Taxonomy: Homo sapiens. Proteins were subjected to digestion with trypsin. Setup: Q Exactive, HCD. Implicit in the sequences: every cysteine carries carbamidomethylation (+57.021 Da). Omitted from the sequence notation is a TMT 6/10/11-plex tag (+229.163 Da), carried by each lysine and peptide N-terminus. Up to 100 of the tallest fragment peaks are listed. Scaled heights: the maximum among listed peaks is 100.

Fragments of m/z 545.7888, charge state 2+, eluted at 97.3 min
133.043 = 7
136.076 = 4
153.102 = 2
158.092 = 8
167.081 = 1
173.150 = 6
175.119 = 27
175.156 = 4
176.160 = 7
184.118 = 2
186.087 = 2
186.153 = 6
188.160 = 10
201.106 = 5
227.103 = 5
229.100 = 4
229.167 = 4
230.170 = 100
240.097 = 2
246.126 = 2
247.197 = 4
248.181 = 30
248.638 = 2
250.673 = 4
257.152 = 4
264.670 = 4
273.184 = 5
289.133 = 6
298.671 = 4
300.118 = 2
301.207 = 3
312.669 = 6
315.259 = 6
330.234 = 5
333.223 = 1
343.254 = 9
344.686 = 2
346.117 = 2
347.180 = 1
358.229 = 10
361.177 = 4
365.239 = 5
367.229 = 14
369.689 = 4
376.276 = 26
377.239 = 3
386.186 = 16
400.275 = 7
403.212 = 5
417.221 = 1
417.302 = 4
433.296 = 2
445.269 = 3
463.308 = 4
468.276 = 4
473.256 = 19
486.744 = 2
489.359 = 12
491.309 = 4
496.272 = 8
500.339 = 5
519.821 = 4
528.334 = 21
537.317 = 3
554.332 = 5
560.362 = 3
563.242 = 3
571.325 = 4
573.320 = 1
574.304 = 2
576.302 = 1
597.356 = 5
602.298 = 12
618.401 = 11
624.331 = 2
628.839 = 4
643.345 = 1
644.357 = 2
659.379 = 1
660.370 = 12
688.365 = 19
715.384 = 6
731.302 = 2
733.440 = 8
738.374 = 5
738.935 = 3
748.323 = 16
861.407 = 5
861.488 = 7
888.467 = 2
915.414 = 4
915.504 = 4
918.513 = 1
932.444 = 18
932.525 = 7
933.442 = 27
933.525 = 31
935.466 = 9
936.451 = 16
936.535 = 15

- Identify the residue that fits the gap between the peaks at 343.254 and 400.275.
  Difference 57.021, in line with glycine (G) (residue mass 57.021).

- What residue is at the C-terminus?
  Arginine (R).

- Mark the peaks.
  immonium C(cam) at 133.043, y1-17 at 158.092, y1 at 175.119, cleaved tag at 230.170, y2-17 at 289.133, a1 at 315.259, b1 at 343.254, y3-17 at 386.186, b2 at 400.275, y3 at 403.212, a3 at 500.339, b3 at 528.334, y4 at 563.242, a4 at 660.370, b4 at 688.365, y6-17 at 731.302, y6 at 748.323

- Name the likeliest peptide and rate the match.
  IGQCPMR
Match confidence: 0.90
Not ruled out: none close

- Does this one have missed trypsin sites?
  The peptide contains none.